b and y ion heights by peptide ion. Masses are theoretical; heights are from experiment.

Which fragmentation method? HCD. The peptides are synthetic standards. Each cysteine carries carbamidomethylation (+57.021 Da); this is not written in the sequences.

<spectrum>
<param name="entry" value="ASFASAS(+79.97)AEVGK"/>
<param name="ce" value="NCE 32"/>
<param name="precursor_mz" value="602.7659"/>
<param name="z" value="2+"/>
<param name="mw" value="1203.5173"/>
<masses>147.11 159.08 204.13 303.20 306.14 377.18 414.68 432.25 503.28 523.73 670.28 828.35 899.39 1046.46</masses>
<heights>100 46 45 59 67 16 7 16 28 8 18 83 50 10</heights>
<label>"y1" "b2" "y2" "y3" "b3" "b4" "y8(2+)" "y4" "y5" "y10(2+)" "y6" "y8" "y9" "y10"</label>
</spectrum>

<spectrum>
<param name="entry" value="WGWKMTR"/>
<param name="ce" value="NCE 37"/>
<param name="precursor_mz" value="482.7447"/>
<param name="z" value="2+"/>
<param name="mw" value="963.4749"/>
<masses>175.12 244.11 268.15 276.17 361.19 389.71 407.21 430.19 535.30 721.38 778.40</masses>
<heights>36 18 6 18 8 15 75 2 82 35 100</heights>
<label>"y1" "b2" "y4(2+)" "y2" "y5(2+)" "y6(2+)" "y3" "b3" "y4" "y5" "y6"</label>
</spectrum>

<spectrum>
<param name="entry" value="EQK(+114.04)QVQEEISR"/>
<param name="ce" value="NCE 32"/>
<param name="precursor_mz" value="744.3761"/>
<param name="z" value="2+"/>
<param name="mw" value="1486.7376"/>
<masses>175.12 258.11 262.15 375.24 381.19 500.25 504.28 615.83 628.30 633.32 679.85 727.37 761.38 860.45 988.51 1230.64</masses>
<heights>9 4 28 19 1 20 28 28 2 43 1 8 93 100 93 30</heights>
<label>"y1" "b2" "y2" "y3" "y6(2+)" "b3" "y4" "y9(2+)" "b4" "y5" "y10(2+)" "b5" "y6" "y7" "y8" "y9"</label>
</spectrum>

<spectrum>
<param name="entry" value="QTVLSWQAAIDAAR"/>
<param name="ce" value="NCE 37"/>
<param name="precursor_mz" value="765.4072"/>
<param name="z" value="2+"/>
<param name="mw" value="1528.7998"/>
<masses>175.12 230.11 246.16 317.19 329.18 432.22 545.30 616.34 650.85 687.38 815.44 1001.52 1088.55 1201.63 1300.70 1355.70 1401.75</masses>
<heights>95 41 5 88 23 19 12 34 5 60 56 58 100 54 30 10 5</heights>
<label>"y1" "b2" "y2" "y3" "b3" "y4" "y5" "y6" "y12(2+)" "y7" "y8" "y9" "y10" "y11" "y12" "b13" "y13"</label>
</spectrum>